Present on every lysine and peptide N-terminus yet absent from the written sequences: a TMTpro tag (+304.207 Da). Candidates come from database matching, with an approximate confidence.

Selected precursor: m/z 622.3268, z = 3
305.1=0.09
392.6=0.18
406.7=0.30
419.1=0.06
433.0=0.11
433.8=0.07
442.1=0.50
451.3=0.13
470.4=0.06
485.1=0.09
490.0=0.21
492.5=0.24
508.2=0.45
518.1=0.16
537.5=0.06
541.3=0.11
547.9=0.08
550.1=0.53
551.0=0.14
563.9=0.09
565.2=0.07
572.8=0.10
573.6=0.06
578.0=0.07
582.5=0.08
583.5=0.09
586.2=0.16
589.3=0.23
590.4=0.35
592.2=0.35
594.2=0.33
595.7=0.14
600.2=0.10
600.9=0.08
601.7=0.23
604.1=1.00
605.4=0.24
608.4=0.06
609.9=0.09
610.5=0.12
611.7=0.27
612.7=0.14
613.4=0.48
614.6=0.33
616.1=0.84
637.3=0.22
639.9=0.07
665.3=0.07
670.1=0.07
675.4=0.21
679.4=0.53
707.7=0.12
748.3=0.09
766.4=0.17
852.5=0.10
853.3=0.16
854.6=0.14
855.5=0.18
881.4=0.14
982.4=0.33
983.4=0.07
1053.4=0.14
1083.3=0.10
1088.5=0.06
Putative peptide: GANQHATDEEGK
Est. probability: 99%
Modifications: only the fixed ones
Elemental formula: C65[13C]14H127N19[15N]4O28
Share of listed intensity explained: 36%
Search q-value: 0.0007
Species: Homo sapiens
Stretches of unproven order: G1-Q4
Ions assigned: b8^2 at 550.1 | b10^2 at 679.4 | b6^2 at 442.1 | y2 at 508.2 | b9^2 at 614.6 | y6 at 982.4 | b5^2 at 406.7 | y3 at 637.3 | b4 at 675.4 | y4 at 766.4 | y8^2 at 595.7 | y5 at 881.4 | y7 at 1053.4 | y1 at 451.3 | b11^2 or y10-H2O^2 at 707.7 | b8-H2O^2 at 541.3 | y4-H2O at 748.3 | y6 isotope at 983.4

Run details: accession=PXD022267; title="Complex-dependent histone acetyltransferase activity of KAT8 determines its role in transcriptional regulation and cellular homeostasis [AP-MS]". The sample under study is from Homo sapiens. Recorded for this sample: strain: THP-1; material: cells, anti-FLAG immunoprecipitate; treatment: anti-FLAG pull-down; mixed bait: parental, FLAG-KANSL2, FLAG-KANSL3, FLAG-KAT8. Enzyme used for proteolysis: trypsin. Instrument: Orbitrap Fusion Lumos; fragmentation: CID. Fragment m/z values are accurate only to about 0.5.